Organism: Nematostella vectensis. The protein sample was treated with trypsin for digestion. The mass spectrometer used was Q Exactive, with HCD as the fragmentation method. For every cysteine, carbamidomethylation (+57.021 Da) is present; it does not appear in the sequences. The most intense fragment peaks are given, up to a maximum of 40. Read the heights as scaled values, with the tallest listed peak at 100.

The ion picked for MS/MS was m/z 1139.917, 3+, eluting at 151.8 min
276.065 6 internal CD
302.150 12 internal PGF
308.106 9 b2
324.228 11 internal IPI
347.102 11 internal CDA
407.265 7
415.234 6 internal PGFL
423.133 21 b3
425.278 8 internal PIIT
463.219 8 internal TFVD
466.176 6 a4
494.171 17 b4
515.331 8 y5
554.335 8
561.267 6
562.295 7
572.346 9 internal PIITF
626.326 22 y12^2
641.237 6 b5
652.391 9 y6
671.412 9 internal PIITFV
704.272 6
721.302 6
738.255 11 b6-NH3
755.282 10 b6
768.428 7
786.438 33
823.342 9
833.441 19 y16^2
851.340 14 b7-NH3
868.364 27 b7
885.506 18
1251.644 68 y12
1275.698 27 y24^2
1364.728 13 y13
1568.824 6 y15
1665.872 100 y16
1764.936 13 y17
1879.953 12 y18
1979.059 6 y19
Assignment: FCDAFNIPIITFVDVPGFLPGTSQEHGGIIR (99%)
Modifications: only the fixed ones
Molecular formula: C158H237N39O44S
Explained intensity: 83%
Cleavages seen: 15 of 30
Protein: Propionyl-CoA carboxylase beta chain, mitochondrial (NEMVEDRAFT_v1g188859, A7SED5)
Protein positions: 388-418
Protein's organism: Nematostella vectensis
Neutral mass: 3416.729 Da